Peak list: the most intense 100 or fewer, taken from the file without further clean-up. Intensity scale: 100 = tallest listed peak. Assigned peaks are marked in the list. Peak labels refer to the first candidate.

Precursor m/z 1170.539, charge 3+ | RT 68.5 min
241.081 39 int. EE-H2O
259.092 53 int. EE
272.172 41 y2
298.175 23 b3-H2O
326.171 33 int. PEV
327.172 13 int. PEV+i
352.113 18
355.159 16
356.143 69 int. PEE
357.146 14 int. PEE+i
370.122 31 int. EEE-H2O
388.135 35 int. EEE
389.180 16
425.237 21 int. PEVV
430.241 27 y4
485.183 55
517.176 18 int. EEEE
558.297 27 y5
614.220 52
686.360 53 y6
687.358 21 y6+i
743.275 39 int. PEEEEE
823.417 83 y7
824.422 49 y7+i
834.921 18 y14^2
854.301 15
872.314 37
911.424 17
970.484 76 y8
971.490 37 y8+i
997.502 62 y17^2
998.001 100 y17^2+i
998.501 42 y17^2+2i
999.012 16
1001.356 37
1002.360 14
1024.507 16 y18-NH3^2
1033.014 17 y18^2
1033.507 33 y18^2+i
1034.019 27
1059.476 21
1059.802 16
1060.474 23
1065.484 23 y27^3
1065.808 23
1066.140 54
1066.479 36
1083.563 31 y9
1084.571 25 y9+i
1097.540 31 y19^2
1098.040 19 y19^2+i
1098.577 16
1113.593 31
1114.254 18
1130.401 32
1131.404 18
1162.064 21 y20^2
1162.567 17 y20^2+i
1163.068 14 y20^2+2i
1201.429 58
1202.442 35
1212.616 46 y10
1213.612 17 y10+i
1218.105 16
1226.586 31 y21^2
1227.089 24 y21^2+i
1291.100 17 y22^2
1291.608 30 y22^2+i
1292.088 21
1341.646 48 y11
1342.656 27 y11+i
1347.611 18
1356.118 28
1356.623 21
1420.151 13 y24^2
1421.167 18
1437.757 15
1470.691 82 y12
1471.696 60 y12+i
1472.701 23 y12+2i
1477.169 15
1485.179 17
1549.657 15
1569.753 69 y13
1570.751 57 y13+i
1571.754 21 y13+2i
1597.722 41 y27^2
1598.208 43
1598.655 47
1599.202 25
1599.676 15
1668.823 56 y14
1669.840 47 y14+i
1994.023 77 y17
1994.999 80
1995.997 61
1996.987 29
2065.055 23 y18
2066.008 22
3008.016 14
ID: TTIPEEEEEEEEAPEVVVEEELFHQQGTPR
Chance of being right: 99%
Modified residues: none | Elemental formula: C150H229N37O60 | Theoretical neutral mass: 3508.6005 Da | Explained intensity: 63% | Backbone bonds with an ion: 20 of 29 | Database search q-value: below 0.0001 | Protein match: Lamin-B1 (LMNB1, A0A8C0PIY3) | Residues: 548-577 | Observed mass: 3508.595 Da | Residues whose order the peaks leave open: T1-I3, P4-E6, P14-V16, G27-T28, P29-R30

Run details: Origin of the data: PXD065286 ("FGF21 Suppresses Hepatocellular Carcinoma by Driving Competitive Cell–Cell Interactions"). organism=Canis lupus familiaris. Sample conditions: strain: MDCK; material: cells; genotype: FLAG-tagged ASK1 stable expression with tetracycline-inducible Scrib shRNA; extract: biotin switch, anti-FLAG immunoprecipitation of ASK1, trypsin digest. The proteins had been digested by trypsin. The experiment used Q Exactive as its mass spectrometer.